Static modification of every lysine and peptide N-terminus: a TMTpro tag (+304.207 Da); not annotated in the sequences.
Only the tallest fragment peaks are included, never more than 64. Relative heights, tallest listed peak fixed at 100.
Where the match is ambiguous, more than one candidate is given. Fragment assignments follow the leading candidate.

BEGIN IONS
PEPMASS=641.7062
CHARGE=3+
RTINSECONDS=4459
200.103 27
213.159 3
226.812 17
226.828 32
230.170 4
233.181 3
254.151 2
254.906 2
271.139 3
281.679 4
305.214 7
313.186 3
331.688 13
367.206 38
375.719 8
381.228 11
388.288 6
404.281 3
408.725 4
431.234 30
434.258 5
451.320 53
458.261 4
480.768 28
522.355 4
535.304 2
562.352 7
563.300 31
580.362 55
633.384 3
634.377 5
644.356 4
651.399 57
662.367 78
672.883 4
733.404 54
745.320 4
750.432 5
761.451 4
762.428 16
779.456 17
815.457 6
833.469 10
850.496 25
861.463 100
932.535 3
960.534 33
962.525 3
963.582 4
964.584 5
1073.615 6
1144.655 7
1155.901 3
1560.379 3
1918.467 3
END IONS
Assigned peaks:
451.320 → y1
580.362 → y2
651.399 → y3
779.456 → y4
850.496 → y5
963.582 → y6
434.258 → b1
563.300 → b2
662.367 → b3
733.404 → b4
861.463 → b5
960.534 → b6
1073.615 → b7
1144.655 → b8
562.352 → y2-H2O
281.679 → y2-H2O++
633.384 → y3-H2O
761.451 → y4-H2O
762.428 → y4-NH3
381.228 → y4-H2O++
833.469 → y5-NH3
644.356 → b3-H2O
535.304 → a2
634.377 → a3
932.535 → a6
200.103 → int(AQ)
213.159 → int(VL)
271.139 → int(AQA)
313.186 → int(LAQ)
305.214 → tag ion
Best candidate: EEVAQVLAQAEK
Chance of being right: 99%
Calculated mass: 1922.0970 Da | Intensity explained: 73% | Bond coverage: 11 of 11 | Measured neutral mass: 1922.097 Da | Residues whose order the peaks leave open: none

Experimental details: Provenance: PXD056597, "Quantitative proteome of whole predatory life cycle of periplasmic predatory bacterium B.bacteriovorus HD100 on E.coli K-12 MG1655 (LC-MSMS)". The material is from Bdellovibrio bacteriovorus HD100. The sample: strain: HD100 and K-12 MG1655; material: cell pellet; genotype: wild type; medium: Ca/HEPES buffer. Cleaved with trypsin. Acquired on Orbitrap Fusion Lumos.